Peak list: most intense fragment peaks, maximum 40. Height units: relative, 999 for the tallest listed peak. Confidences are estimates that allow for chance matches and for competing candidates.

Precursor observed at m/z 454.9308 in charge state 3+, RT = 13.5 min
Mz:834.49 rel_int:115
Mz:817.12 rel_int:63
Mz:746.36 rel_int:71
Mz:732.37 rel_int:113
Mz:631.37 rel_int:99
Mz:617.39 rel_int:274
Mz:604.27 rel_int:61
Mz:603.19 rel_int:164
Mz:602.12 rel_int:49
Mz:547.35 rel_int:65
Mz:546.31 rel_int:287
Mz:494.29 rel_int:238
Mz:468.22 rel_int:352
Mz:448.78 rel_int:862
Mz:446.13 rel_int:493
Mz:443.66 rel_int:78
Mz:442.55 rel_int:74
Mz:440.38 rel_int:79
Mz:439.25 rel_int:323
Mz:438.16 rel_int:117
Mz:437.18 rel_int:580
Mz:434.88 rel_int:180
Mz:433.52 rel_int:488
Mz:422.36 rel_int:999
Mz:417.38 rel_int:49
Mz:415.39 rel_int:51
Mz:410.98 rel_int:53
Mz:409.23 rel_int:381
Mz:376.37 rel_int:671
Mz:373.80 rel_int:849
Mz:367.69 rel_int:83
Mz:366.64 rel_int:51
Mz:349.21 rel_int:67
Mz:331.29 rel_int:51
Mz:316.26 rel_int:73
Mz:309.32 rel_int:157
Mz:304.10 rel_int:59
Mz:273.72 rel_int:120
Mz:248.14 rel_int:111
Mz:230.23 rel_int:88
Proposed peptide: (tmt)-THYDAK(ac)K(tmt) (secure)
Formula: C56[13C]8H101N13[15N]2O17 | Error: -0.2 ppm | Intensity explained: 42% | Cleavages seen: 6 of 6 | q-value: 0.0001 | Residues whose order the peaks leave open: none
Annotated peaks:
273.72 y2++
309.32 y3++
316.26 b3++
331.29 b1
366.64 y4++
373.80 b4++
376.37 y1
409.23 b5++
468.22 b2
494.29 b6++
546.31 y2
547.35 y2 13C
617.39 y3
631.37 b3
732.37 y4
746.36 b4

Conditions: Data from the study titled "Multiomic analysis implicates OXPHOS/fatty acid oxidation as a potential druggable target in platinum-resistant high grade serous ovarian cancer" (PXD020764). Sample organism: Homo sapiens. Sample conditions: material: cells; health: high grade serous ovarian cancer; extract: acetyl-lysine peptide enrichment (acetylome); multiplexed conditions: cell line pairs (platinum-sensitive and resistant), carboplatin 8 h, 24 h or vehicle, plus bridge channel. Proteolytic enzyme: trypsin. Instrument: Orbitrap Fusion; fragmentation: CID. Fragments were measured at unit resolution, so match them within 0.5 m/z.